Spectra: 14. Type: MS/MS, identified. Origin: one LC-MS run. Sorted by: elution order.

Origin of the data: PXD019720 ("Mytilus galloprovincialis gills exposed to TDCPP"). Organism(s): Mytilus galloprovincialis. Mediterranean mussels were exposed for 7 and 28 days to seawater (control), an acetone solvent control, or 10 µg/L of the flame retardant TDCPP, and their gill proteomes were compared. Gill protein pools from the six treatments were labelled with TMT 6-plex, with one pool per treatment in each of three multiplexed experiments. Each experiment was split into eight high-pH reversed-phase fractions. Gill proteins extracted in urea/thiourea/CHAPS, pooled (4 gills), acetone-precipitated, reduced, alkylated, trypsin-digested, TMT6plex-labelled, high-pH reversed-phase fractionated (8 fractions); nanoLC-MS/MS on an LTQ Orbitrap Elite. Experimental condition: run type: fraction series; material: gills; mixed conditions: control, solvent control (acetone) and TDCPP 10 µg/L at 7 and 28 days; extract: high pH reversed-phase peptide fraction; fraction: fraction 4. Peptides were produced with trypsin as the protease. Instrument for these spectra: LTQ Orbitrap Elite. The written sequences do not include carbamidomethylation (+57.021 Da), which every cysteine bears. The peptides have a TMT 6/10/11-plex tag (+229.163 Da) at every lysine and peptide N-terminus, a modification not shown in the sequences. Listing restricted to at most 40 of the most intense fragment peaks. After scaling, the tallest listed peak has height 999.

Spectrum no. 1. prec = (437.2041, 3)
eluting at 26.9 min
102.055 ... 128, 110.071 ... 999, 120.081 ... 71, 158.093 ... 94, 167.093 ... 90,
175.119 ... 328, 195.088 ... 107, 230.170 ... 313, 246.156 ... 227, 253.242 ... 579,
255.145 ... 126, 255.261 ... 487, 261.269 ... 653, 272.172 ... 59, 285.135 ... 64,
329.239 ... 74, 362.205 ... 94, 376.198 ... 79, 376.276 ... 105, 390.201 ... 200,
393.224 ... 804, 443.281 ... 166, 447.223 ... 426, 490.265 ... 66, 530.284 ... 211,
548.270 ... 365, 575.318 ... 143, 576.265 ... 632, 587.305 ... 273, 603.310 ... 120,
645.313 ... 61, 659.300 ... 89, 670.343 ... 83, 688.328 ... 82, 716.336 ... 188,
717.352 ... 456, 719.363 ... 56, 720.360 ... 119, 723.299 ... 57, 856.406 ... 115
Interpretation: CGEM[Oxidation]GHFAR
Confidence: very strong
Assigned peaks:
102.055 ... 128 (Imm-E), 110.071 ... 999 (Imm-H), 120.081 ... 71 (Imm-F), 158.093 ... 94 (y1-NH3), 167.093 ... 90 (internal-GH-CO),
175.119 ... 328 (y1), 195.088 ... 107 (internal-GH), 230.170 ... 313 (tag ion), 246.156 ... 227 (y2), 253.242 ... 579 (?),
255.145 ... 126 (?), 255.261 ... 487 (?), 261.269 ... 653 (?), 272.172 ... 59 (?), 285.135 ... 64 (internal-HF),
329.239 ... 74 (?), 362.205 ... 94 (a1), 376.198 ... 79 (y3-NH3), 376.276 ... 105 (?), 390.201 ... 200 (b1),
393.224 ... 804 (y3), 443.281 ... 166 (?), 447.223 ... 426 (b2), 490.265 ... 66 (?), 530.284 ... 211 (y4),
548.270 ... 365 (a3), 575.318 ... 143 (?), 576.265 ... 632 (b3), 587.305 ... 273 (y5), 603.310 ... 120 (?),
645.313 ... 61 (?), 659.300 ... 89 (b4-CH4SO), 670.343 ... 83 (y6-CH4SO), 688.328 ... 82 (?), 716.336 ... 188 (?),
717.352 ... 456 (?), 719.363 ... 56 (?), 720.360 ... 119 (?), 723.299 ... 57 (b4), 856.406 ... 115 (y8-CH4SO)

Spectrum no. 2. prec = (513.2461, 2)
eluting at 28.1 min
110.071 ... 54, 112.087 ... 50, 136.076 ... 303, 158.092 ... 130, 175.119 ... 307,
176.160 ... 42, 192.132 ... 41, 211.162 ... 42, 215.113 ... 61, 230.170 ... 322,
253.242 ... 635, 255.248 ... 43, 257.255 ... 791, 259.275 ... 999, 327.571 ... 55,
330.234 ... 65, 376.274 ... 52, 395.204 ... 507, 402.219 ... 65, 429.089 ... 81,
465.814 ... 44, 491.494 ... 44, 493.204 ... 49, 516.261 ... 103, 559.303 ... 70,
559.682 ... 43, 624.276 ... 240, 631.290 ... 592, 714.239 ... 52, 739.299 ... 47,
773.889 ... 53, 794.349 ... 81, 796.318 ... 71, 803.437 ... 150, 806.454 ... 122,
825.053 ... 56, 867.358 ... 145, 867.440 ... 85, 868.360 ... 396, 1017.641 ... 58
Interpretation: GDGGDYGR
Confidence: very strong
Assigned peaks:
110.071 ... 54 (?), 112.087 ... 50 (Imm-R-NH3), 136.076 ... 303 (Imm-Y), 158.092 ... 130 (y1-NH3), 175.119 ... 307 (y1),
176.160 ... 42 (?), 192.132 ... 41 (?), 211.162 ... 42 (?), 215.113 ... 61 (y2-NH3), 230.170 ... 322 (tag ion),
253.242 ... 635 (?), 255.248 ... 43 (?), 257.255 ... 791 (?), 259.275 ... 999 (?), 327.571 ... 55 (?),
330.234 ... 65 (?), 376.274 ... 52 (?), 395.204 ... 507 (y3), 402.219 ... 65 (b2), 429.089 ... 81 (?),
465.814 ... 44 (?), 491.494 ... 44 (?), 493.204 ... 49 (y4-NH3), 516.261 ... 103 (b4), 559.303 ... 70 (?),
559.682 ... 43 (?), 624.276 ... 240 (y6), 631.290 ... 592 (b5), 714.239 ... 52 (?), 739.299 ... 47 (y7),
773.889 ... 53 (?), 794.349 ... 81 (b6), 796.318 ... 71 (?), 803.437 ... 150 (?), 806.454 ... 122 (?),
825.053 ... 56 (?), 867.358 ... 145 (?), 867.440 ... 85 (?), 868.360 ... 396 (?), 1017.641 ... 58 (?)

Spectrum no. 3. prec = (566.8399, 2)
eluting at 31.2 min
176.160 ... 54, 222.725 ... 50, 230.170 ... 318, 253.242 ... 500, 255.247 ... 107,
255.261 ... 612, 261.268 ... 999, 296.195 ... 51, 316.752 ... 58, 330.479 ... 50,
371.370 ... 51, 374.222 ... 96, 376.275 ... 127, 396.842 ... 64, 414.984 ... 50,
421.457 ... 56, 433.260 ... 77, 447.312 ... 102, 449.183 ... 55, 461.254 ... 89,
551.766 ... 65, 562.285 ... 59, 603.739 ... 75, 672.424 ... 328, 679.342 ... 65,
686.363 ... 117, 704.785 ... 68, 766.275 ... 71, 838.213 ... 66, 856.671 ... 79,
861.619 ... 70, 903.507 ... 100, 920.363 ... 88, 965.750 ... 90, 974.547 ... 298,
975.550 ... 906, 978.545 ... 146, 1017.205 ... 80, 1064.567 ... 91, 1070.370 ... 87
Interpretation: GSSPQAK
Confidence: strong
Assigned peaks:
176.160 ... 54 (?), 222.725 ... 50 (?), 230.170 ... 318 (tag ion), 253.242 ... 500 (?), 255.247 ... 107 (?),
255.261 ... 612 (?), 261.268 ... 999 (?), 296.195 ... 51 (?), 316.752 ... 58 (?), 330.479 ... 50 (?),
371.370 ... 51 (?), 374.222 ... 96 (b2), 376.275 ... 127 (y1), 396.842 ... 64 (?), 414.984 ... 50 (?),
421.457 ... 56 (?), 433.260 ... 77 (a3), 447.312 ... 102 (y2), 449.183 ... 55 (?), 461.254 ... 89 (b3),
551.766 ... 65 (?), 562.285 ... 59 (?), 603.739 ... 75 (?), 672.424 ... 328 (y4), 679.342 ... 65 (?),
686.363 ... 117 (b5), 704.785 ... 68 (?), 766.275 ... 71 (?), 838.213 ... 66 (?), 856.671 ... 79 (?),
861.619 ... 70 (?), 903.507 ... 100 (?), 920.363 ... 88 (?), 965.750 ... 90 (?), 974.547 ... 298 (?),
975.550 ... 906 (?), 978.545 ... 146 (?), 1017.205 ... 80 (?), 1064.567 ... 91 (?), 1070.370 ... 87 (?)

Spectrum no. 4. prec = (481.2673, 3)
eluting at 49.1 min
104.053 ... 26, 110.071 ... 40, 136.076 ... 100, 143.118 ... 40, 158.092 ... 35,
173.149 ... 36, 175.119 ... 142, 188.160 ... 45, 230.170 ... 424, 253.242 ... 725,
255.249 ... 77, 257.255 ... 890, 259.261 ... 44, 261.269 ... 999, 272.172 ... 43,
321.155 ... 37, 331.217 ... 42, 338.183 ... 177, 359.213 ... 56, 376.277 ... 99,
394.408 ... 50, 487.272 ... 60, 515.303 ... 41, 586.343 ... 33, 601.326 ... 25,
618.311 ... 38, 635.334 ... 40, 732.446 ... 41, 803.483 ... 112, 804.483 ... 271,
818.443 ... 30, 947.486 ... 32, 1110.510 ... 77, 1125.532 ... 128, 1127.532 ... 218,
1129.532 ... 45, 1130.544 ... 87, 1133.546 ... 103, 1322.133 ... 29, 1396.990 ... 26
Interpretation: EQMKEYR
Confidence: strong
Assigned peaks:
104.053 ... 26 (Imm-M), 110.071 ... 40 (?), 136.076 ... 100 (Imm-Y), 143.118 ... 40 (?), 158.092 ... 35 (y1-NH3),
173.149 ... 36 (?), 175.119 ... 142 (y1), 188.160 ... 45 (?), 230.170 ... 424 (tag ion), 253.242 ... 725 (?),
255.249 ... 77 (?), 257.255 ... 890 (?), 259.261 ... 44 (?), 261.269 ... 999 (?), 272.172 ... 43 (?),
321.155 ... 37 (y2-NH3), 331.217 ... 42 (a1), 338.183 ... 177 (y2), 359.213 ... 56 (b1), 376.277 ... 99 (?),
394.408 ... 50 (?), 487.272 ... 60 (b2), 515.303 ... 41 (?), 586.343 ... 33 (?), 601.326 ... 25 (?),
618.311 ... 38 (b3), 635.334 ... 40 (?), 732.446 ... 41 (?), 803.483 ... 112 (?), 804.483 ... 271 (?),
818.443 ... 30 (?), 947.486 ... 32 (?), 1110.510 ... 77 (?), 1125.532 ... 128 (?), 1127.532 ... 218 (?),
1129.532 ... 45 (?), 1130.544 ... 87 (?), 1133.546 ... 103 (?), 1322.133 ... 29 (?), 1396.990 ... 26 (?)

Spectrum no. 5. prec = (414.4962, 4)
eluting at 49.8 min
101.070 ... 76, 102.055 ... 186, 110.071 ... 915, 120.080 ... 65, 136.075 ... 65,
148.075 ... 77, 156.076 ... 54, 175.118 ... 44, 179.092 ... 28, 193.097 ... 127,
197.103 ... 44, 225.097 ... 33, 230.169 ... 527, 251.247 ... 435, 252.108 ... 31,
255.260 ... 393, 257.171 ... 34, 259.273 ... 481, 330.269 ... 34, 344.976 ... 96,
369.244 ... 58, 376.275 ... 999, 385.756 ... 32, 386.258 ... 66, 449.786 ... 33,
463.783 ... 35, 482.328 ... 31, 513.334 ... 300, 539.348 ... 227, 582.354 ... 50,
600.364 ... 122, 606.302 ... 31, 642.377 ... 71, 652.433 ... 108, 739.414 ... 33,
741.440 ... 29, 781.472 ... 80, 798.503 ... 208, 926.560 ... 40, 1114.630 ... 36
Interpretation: RLGLEQESHK
Confidence: very strong
Assigned peaks:
101.070 ... 76 (Imm-Q), 102.055 ... 186 (Imm-E), 110.071 ... 915 (Imm-H), 120.080 ... 65 (?), 136.075 ... 65 (?),
148.075 ... 77 (?), 156.076 ... 54 (?), 175.118 ... 44 (?), 179.092 ... 28 (?), 193.097 ... 127 (?),
197.103 ... 44 (internal-SH-CO), 225.097 ... 33 (internal-SH), 230.169 ... 527 (tag ion), 251.247 ... 435 (?), 252.108 ... 31 (?),
255.260 ... 393 (?), 257.171 ... 34 (y2++), 259.273 ... 481 (?), 330.269 ... 34 (?), 344.976 ... 96 (?),
369.244 ... 58 (?), 376.275 ... 999 (y1), 385.756 ... 32 (?), 386.258 ... 66 (?), 449.786 ... 33 (?),
463.783 ... 35 (b6++), 482.328 ... 31 (b2-NH3), 513.334 ... 300 (y2), 539.348 ... 227 (b3-NH3), 582.354 ... 50 (y3-H2O),
600.364 ... 122 (y3), 606.302 ... 31 (?), 642.377 ... 71 (?), 652.433 ... 108 (b4-NH3), 739.414 ... 33 (?),
741.440 ... 29 (?), 781.472 ... 80 (b5-NH3), 798.503 ... 208 (b5), 926.560 ... 40 (b6), 1114.630 ... 36 (?)

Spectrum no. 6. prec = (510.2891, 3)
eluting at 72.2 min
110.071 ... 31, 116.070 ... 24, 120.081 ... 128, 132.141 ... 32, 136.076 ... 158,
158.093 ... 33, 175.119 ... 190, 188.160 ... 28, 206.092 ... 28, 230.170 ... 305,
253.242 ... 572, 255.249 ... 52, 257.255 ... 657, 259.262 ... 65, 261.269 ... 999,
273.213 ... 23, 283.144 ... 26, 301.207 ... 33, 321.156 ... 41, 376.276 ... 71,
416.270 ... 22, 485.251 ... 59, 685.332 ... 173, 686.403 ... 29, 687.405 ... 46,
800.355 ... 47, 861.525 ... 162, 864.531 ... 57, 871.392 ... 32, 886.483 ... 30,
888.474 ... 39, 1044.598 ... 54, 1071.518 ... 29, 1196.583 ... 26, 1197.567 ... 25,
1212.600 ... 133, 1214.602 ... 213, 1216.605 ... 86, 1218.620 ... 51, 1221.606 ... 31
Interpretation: AKADAEFYR
Confidence: very strong
Assigned peaks:
110.071 ... 31 (?), 116.070 ... 24 (?), 120.081 ... 128 (Imm-F), 132.141 ... 32 (?), 136.076 ... 158 (Imm-Y),
158.093 ... 33 (y1-NH3), 175.119 ... 190 (y1), 188.160 ... 28 (?), 206.092 ... 28 (?), 230.170 ... 305 (tag ion),
253.242 ... 572 (?), 255.249 ... 52 (?), 257.255 ... 657 (?), 259.262 ... 65 (?), 261.269 ... 999 (?),
273.213 ... 23 (a1), 283.144 ... 26 (?), 301.207 ... 33 (b1), 321.156 ... 41 (y2-NH3), 376.276 ... 71 (?),
416.270 ... 22 (?), 485.251 ... 59 (y3), 685.332 ... 173 (y5), 686.403 ... 29 (?), 687.405 ... 46 (?),
800.355 ... 47 (y6), 861.525 ... 162 (?), 864.531 ... 57 (?), 871.392 ... 32 (y7), 886.483 ... 30 (?),
888.474 ... 39 (?), 1044.598 ... 54 (b6), 1071.518 ... 29 (?), 1196.583 ... 26 (?), 1197.567 ... 25 (?),
1212.600 ... 133 (?), 1214.602 ... 213 (?), 1216.605 ... 86 (?), 1218.620 ... 51 (?), 1221.606 ... 31 (?)

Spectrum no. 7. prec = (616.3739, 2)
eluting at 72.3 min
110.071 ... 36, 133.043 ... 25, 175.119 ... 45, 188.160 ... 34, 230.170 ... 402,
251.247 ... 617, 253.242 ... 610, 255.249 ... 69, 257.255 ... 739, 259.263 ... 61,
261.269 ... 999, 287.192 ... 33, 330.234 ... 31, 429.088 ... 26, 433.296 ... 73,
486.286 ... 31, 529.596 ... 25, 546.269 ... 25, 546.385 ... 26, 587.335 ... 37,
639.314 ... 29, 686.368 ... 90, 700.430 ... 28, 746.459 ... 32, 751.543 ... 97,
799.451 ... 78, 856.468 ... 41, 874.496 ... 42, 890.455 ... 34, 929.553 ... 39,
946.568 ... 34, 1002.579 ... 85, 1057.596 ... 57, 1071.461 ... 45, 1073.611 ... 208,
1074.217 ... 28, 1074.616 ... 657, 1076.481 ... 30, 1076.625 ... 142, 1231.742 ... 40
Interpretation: GAGAEALGK
Confidence: strong
Assigned peaks:
110.071 ... 36 (?), 133.043 ... 25 (?), 175.119 ... 45 (?), 188.160 ... 34 (?), 230.170 ... 402 (tag ion),
251.247 ... 617 (?), 253.242 ... 610 (?), 255.249 ... 69 (?), 257.255 ... 739 (?), 259.263 ... 61 (?),
261.269 ... 999 (?), 287.192 ... 33 (b1), 330.234 ... 31 (a2), 429.088 ... 26 (?), 433.296 ... 73 (y2),
486.286 ... 31 (b4), 529.596 ... 25 (?), 546.269 ... 25 (?), 546.385 ... 26 (y3), 587.335 ... 37 (?),
639.314 ... 29 (?), 686.368 ... 90 (b6), 700.430 ... 28 (?), 746.459 ... 32 (y5), 751.543 ... 97 (?),
799.451 ... 78 (b7), 856.468 ... 41 (b8), 874.496 ... 42 (?), 890.455 ... 34 (?), 929.553 ... 39 (?),
946.568 ... 34 (?), 1002.579 ... 85 (?), 1057.596 ... 57 (?), 1071.461 ... 45 (?), 1073.611 ... 208 (?),
1074.217 ... 28 (?), 1074.616 ... 657 (?), 1076.481 ... 30 (?), 1076.625 ... 142 (?), 1231.742 ... 40 (precursor)

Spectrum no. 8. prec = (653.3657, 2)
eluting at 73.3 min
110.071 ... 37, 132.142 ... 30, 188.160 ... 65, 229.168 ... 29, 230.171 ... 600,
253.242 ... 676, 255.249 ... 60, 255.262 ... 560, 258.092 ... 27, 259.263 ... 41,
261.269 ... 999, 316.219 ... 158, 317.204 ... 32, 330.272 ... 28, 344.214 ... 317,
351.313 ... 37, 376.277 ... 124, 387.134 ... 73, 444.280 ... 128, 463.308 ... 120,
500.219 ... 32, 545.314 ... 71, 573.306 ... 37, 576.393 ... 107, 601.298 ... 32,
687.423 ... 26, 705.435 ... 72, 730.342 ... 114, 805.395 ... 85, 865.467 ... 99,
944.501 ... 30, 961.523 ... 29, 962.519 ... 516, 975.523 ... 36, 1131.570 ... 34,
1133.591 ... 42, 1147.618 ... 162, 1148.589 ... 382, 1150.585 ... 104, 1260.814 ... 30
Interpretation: NPCELSK
Confidence: very strong
Assigned peaks:
110.071 ... 37 (?), 132.142 ... 30 (?), 188.160 ... 65 (?), 229.168 ... 29 (?), 230.171 ... 600 (tag ion),
253.242 ... 676 (?), 255.249 ... 60 (?), 255.262 ... 560 (?), 258.092 ... 27 (?), 259.263 ... 41 (?),
261.269 ... 999 (?), 316.219 ... 158 (a1), 317.204 ... 32 (?), 330.272 ... 28 (?), 344.214 ... 317 (b1),
351.313 ... 37 (?), 376.277 ... 124 (y1), 387.134 ... 73 (internal-PCE), 444.280 ... 128 (?), 463.308 ... 120 (y2),
500.219 ... 32 (internal-PCEL), 545.314 ... 71 (?), 573.306 ... 37 (a3), 576.393 ... 107 (y3), 601.298 ... 32 (b3),
687.423 ... 26 (y4-H2O), 705.435 ... 72 (y4), 730.342 ... 114 (b4), 805.395 ... 85 (?), 865.467 ... 99 (y5),
944.501 ... 30 (y6-H2O), 961.523 ... 29 (?), 962.519 ... 516 (y6), 975.523 ... 36 (?), 1131.570 ... 34 (?),
1133.591 ... 42 (?), 1147.618 ... 162 (?), 1148.589 ... 382 (?), 1150.585 ... 104 (?), 1260.814 ... 30 (?)

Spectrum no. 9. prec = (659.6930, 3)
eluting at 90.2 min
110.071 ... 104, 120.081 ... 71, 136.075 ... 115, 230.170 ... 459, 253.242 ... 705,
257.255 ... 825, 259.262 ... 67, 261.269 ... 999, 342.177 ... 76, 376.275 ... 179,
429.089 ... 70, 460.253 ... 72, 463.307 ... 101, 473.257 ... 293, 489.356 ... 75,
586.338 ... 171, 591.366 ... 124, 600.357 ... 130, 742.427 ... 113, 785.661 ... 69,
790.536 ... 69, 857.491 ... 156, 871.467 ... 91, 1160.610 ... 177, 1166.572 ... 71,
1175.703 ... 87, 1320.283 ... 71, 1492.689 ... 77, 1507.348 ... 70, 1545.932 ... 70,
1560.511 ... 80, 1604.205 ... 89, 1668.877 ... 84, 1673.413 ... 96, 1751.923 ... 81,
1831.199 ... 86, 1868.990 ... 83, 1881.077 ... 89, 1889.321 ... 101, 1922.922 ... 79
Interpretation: LQEAAENSNSIQSK
Confidence: strong
Assigned peaks:
110.071 ... 104 (?), 120.081 ... 71 (?), 136.075 ... 115 (?), 230.170 ... 459 (tag ion), 253.242 ... 705 (?),
257.255 ... 825 (?), 259.262 ... 67 (?), 261.269 ... 999 (?), 342.177 ... 76 (?), 376.275 ... 179 (y1),
429.089 ... 70 (?), 460.253 ... 72 (?), 463.307 ... 101 (y2), 473.257 ... 293 (?), 489.356 ... 75 (?),
586.338 ... 171 (?), 591.366 ... 124 (y3), 600.357 ... 130 (b3), 742.427 ... 113 (b5), 785.661 ... 69 (?),
790.536 ... 69 (?), 857.491 ... 156 (?), 871.467 ... 91 (b6), 1160.610 ... 177 (?), 1166.572 ... 71 (?),
1175.703 ... 87 (?), 1320.283 ... 71 (?), 1492.689 ... 77 (?), 1507.348 ... 70 (?), 1545.932 ... 70 (?),
1560.511 ... 80 (?), 1604.205 ... 89 (?), 1668.877 ... 84 (?), 1673.413 ... 96 (?), 1751.923 ... 81 (?),
1831.199 ... 86 (?), 1868.990 ... 83 (?), 1881.077 ... 89 (?), 1889.321 ... 101 (?), 1922.922 ... 79 (?)

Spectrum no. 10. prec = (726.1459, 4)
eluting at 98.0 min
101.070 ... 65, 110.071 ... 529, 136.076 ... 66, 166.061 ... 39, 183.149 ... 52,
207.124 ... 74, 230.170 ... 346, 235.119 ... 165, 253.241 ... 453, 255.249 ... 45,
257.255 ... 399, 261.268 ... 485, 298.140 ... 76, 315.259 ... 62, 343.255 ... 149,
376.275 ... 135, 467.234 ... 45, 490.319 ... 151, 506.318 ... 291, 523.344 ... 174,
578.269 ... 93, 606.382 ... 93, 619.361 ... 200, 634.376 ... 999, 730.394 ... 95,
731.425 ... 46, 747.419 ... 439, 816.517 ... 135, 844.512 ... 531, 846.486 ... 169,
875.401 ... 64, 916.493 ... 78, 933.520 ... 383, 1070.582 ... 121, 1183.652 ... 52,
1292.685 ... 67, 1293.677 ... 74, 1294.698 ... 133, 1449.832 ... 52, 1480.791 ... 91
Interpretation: IYQPLPHTNQPAELHSVQENK
Confidence: very strong
Assigned peaks:
101.070 ... 65 (Imm-Q), 110.071 ... 529 (Imm-H), 136.076 ... 66 (Imm-Y), 166.061 ... 39 (?), 183.149 ... 52 (?),
207.124 ... 74 (internal-PH-CO), 230.170 ... 346 (tag ion), 235.119 ... 165 (internal-PH), 253.241 ... 453 (?), 255.249 ... 45 (?),
257.255 ... 399 (?), 261.268 ... 485 (?), 298.140 ... 76 (internal-PAE), 315.259 ... 62 (a1), 343.255 ... 149 (b1),
376.275 ... 135 (y1), 467.234 ... 45 (?), 490.319 ... 151 (y2), 506.318 ... 291 (b2), 523.344 ... 174 (?),
578.269 ... 93 (internal-PHTNQ), 606.382 ... 93 (a3), 619.361 ... 200 (y3), 634.376 ... 999 (b3), 730.394 ... 95 (y4-NH3),
731.425 ... 46 (b4), 747.419 ... 439 (y4), 816.517 ... 135 (a5), 844.512 ... 531 (b5), 846.486 ... 169 (y5),
875.401 ... 64 (?), 916.493 ... 78 (b14++), 933.520 ... 383 (y6), 1070.582 ... 121 (y7), 1183.652 ... 52 (y8),
1292.685 ... 67 (?), 1293.677 ... 74 (?), 1294.698 ... 133 (y9-H2O), 1449.832 ... 52 (?), 1480.791 ... 91 (y11)

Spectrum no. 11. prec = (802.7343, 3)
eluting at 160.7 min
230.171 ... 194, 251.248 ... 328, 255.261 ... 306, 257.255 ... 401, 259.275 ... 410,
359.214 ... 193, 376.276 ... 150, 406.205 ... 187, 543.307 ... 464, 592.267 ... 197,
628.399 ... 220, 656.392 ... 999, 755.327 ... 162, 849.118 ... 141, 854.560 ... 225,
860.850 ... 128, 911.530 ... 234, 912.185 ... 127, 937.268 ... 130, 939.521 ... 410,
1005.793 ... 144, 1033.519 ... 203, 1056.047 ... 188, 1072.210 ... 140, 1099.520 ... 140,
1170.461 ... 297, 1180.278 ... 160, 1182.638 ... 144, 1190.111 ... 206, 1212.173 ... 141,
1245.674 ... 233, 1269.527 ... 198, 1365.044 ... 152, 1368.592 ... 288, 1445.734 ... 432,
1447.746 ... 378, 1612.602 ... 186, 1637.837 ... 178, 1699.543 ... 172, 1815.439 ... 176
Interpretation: AQNLPWVVVGDENYGEGSSR
Confidence: strong
Assigned peaks:
230.171 ... 194 (tag ion), 251.248 ... 328 (?), 255.261 ... 306 (?), 257.255 ... 401 (?), 259.275 ... 410 (?),
359.214 ... 193 (?), 376.276 ... 150 (?), 406.205 ... 187 (y4), 543.307 ... 464 (b3), 592.267 ... 197 (y6),
628.399 ... 220 (a4), 656.392 ... 999 (b4), 755.327 ... 162 (y7), 849.118 ... 141 (?), 854.560 ... 225 (?),
860.850 ... 128 (?), 911.530 ... 234 (a6), 912.185 ... 127 (?), 937.268 ... 130 (?), 939.521 ... 410 (b6),
1005.793 ... 144 (?), 1033.519 ... 203 (?), 1056.047 ... 188 (?), 1072.210 ... 140 (?), 1099.520 ... 140 (?),
1170.461 ... 297 (y11), 1180.278 ... 160 (?), 1182.638 ... 144 (?), 1190.111 ... 206 (?), 1212.173 ... 141 (?),
1245.674 ... 233 (?), 1269.527 ... 198 (y12), 1365.044 ... 152 (?), 1368.592 ... 288 (y13), 1445.734 ... 432 (?),
1447.746 ... 378 (?), 1612.602 ... 186 (?), 1637.837 ... 178 (?), 1699.543 ... 172 (?), 1815.439 ... 176 (?)

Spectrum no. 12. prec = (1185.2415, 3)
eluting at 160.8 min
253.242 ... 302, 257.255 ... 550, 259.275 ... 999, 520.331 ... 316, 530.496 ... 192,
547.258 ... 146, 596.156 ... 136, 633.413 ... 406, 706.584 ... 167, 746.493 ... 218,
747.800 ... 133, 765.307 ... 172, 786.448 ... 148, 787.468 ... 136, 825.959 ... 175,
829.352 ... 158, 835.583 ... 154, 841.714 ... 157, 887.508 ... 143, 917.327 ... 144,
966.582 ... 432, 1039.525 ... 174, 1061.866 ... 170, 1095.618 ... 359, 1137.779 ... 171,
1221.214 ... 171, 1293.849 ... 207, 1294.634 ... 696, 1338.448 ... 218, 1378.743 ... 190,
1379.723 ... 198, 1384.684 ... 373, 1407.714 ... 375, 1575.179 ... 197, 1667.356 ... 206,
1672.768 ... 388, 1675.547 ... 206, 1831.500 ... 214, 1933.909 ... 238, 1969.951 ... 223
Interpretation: DSDKTCELPFTEGCACEEGYILSGK
Confidence: strong
Assigned peaks:
253.242 ... 302 (?), 257.255 ... 550 (?), 259.275 ... 999 (?), 520.331 ... 316 (y3), 530.496 ... 192 (?),
547.258 ... 146 (b3), 596.156 ... 136 (?), 633.413 ... 406 (y4), 706.584 ... 167 (?), 746.493 ... 218 (y5),
747.800 ... 133 (?), 765.307 ... 172 (?), 786.448 ... 148 (?), 787.468 ... 136 (?), 825.959 ... 175 (?),
829.352 ... 158 (?), 835.583 ... 154 (?), 841.714 ... 157 (?), 887.508 ... 143 (?), 917.327 ... 144 (?),
966.582 ... 432 (y7), 1039.525 ... 174 (?), 1061.866 ... 170 (?), 1095.618 ... 359 (y8), 1137.779 ... 171 (?),
1221.214 ... 171 (?), 1293.849 ... 207 (?), 1294.634 ... 696 (b7), 1338.448 ... 218 (?), 1378.743 ... 190 (?),
1379.723 ... 198 (a8), 1384.684 ... 373 (y10), 1407.714 ... 375 (b8), 1575.179 ... 197 (?), 1667.356 ... 206 (?),
1672.768 ... 388 (y13), 1675.547 ... 206 (?), 1831.500 ... 214 (?), 1933.909 ... 238 (?), 1969.951 ... 223 (?)

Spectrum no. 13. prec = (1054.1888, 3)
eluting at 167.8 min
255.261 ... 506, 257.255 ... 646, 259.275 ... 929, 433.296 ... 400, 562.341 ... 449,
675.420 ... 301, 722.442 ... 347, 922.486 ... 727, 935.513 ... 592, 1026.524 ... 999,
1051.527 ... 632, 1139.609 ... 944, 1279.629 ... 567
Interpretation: HLLESGCLAEEVENADIESCIEGK
Confidence: strong
Assigned peaks:
255.261 ... 506 (?), 257.255 ... 646 (?), 259.275 ... 929 (?), 433.296 ... 400 (y2), 562.341 ... 449 (y3),
675.420 ... 301 (y4), 722.442 ... 347 (b4), 922.486 ... 727 (y6), 935.513 ... 592 (?), 1026.524 ... 999 (b7),
1051.527 ... 632 (y7), 1139.609 ... 944 (b8), 1279.629 ... 567 (y9)

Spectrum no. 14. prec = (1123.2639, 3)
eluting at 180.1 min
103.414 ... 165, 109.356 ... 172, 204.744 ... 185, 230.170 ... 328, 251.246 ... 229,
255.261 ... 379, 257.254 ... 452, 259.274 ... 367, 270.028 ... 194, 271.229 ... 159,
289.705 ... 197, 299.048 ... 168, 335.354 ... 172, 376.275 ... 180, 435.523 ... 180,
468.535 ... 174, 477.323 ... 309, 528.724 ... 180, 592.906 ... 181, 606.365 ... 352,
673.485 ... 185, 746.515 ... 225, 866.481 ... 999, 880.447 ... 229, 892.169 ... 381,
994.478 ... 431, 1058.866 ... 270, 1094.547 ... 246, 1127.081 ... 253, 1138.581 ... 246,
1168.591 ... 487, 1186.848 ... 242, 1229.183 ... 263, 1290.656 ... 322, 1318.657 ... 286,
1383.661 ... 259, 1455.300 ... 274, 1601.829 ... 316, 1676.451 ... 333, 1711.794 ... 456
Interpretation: AYGSRDDVPQIAVIITDGVSTNPYETK
Confidence: strong
Assigned peaks:
103.414 ... 165 (?), 109.356 ... 172 (?), 204.744 ... 185 (?), 230.170 ... 328 (tag ion), 251.246 ... 229 (?),
255.261 ... 379 (?), 257.254 ... 452 (?), 259.274 ... 367 (?), 270.028 ... 194 (?), 271.229 ... 159 (?),
289.705 ... 197 (?), 299.048 ... 168 (?), 335.354 ... 172 (?), 376.275 ... 180 (y1), 435.523 ... 180 (?),
468.535 ... 174 (?), 477.323 ... 309 (y2), 528.724 ... 180 (?), 592.906 ... 181 (?), 606.365 ... 352 (y3),
673.485 ... 185 (?), 746.515 ... 225 (?), 866.481 ... 999 (y5), 880.447 ... 229 (?), 892.169 ... 381 (?),
994.478 ... 431 (b7), 1058.866 ... 270 (?), 1094.547 ... 246 (?), 1127.081 ... 253 (?), 1138.581 ... 246 (?),
1168.591 ... 487 (?), 1186.848 ... 242 (?), 1229.183 ... 263 (?), 1290.656 ... 322 (a10), 1318.657 ... 286 (b10),
1383.661 ... 259 (?), 1455.300 ... 274 (?), 1601.829 ... 316 (?), 1676.451 ... 333 (?), 1711.794 ... 456 (?)